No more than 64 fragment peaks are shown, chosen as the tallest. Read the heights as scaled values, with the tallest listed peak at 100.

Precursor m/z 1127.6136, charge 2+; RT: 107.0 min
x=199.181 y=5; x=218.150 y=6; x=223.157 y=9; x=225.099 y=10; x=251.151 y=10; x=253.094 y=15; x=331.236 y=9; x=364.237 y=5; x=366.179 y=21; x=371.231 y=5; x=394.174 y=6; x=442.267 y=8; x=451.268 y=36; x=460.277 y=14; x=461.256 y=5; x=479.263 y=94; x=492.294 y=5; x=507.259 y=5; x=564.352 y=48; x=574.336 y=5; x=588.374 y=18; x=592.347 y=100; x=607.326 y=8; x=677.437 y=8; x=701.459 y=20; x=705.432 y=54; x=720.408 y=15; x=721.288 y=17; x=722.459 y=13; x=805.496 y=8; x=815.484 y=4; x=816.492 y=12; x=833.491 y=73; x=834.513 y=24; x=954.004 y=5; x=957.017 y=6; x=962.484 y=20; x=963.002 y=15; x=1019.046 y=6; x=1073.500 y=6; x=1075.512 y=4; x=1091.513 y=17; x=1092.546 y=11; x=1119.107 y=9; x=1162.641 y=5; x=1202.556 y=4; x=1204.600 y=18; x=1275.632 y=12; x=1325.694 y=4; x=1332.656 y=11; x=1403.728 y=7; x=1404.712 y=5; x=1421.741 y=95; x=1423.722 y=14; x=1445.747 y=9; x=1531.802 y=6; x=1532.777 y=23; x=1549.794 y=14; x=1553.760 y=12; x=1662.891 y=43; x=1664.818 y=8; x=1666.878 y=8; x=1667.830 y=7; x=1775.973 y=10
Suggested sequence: LLDHILQPTMFEDIKEIAK (firm, 99%)
Modifications: none | Molecular formula: C103H168N24O30S | Calculated mass: 2253.2079 Da
Annotation:
218.150 → y2
331.236 → y3
460.277 → y4
588.374 → y5
701.459 → y6
816.492 → y7
1421.741 → y12
1549.794 → y13
1662.891 → y14
1775.973 → y15
957.017 → y16^2+
479.263 → b4
592.347 → b5
705.432 → b6
833.491 → b7
1162.641 → b10
1553.760 → b13
1019.046 → b17^2+
442.267 → y4-H2O
1403.728 → y12-H2O
1404.712 → y12-NH3
1531.802 → y13-H2O
1532.777 → y13-NH3
461.256 → b4-H2O
574.336 → b5-H2O
815.484 → b7-H2O
199.181 → a2
451.268 → a4
564.352 → a5
677.437 → a6
805.496 → a7
1119.107 → p-NH3^2+
223.157 → internal HI-CO
225.099 → internal DH-CO
251.151 → internal HI
253.094 → internal DH
364.237 → internal HIL
366.179 → internal LDH
371.231 → internal IKE
492.294 → internal HILQ
721.288 → internal PTMFED

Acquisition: Organism: Bombyx mori. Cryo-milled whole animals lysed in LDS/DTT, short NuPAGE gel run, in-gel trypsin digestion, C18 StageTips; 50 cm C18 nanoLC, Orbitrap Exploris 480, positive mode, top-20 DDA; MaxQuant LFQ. Sample details: material: whole animal; time: pupa, day 3 post-pupation; stage: pupa. Protein cleavage by trypsin. Recorded with HCD fragmentation (instrument: Orbitrap Exploris 480).